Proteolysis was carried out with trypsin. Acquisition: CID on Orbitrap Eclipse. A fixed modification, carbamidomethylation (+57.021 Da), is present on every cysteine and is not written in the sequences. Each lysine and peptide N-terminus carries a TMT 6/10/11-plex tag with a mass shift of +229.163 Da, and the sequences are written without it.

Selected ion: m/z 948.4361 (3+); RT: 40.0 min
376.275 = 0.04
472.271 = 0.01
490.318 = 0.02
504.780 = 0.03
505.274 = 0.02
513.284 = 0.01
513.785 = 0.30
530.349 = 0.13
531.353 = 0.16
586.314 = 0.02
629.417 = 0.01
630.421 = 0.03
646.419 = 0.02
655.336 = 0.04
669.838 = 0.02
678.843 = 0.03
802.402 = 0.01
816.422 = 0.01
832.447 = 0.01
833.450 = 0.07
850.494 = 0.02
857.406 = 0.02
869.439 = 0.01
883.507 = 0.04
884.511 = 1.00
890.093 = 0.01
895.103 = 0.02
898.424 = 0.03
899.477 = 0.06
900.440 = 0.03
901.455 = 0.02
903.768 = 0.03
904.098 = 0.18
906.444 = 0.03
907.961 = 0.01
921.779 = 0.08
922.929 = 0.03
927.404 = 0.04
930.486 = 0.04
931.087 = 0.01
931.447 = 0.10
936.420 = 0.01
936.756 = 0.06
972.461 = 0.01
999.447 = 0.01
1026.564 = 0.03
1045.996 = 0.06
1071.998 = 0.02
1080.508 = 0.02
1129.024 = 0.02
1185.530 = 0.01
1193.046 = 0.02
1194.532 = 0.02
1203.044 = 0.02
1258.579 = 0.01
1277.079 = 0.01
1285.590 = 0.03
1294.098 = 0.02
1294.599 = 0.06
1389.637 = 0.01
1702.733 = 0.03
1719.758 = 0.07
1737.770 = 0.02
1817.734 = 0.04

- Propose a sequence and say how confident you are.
  * NQNS[+79.9663]FVMNNETNDHNENRK, confident, 99%

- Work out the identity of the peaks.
  y1	376.275
y3	646.419
y6	1026.564
y6++	513.785
y9++	678.843
y12++	857.406
y13++	922.929
y14++	972.461
y15++	1045.996
b2	472.271
b3	586.314
b6	999.447
b13	1817.734
y6-H2O++	504.780
y6-NH3++	505.274
y9-H2O++	669.838
y16-H3PO4++	1080.508
b4-H3PO4	655.336
b5-H3PO4	802.402
b10-H3PO4	1389.637
b13-H3PO4	1719.758
b18-H3PO4++	1185.530

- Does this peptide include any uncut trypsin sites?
  1, namely after R18.

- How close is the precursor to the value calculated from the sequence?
  m/z (calc) = 948.4359; error = +0.2 ppm.

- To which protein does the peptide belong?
  Zinc finger protein, putative (PF3D7_1468900, Q8IKE8), residues 582 to 600.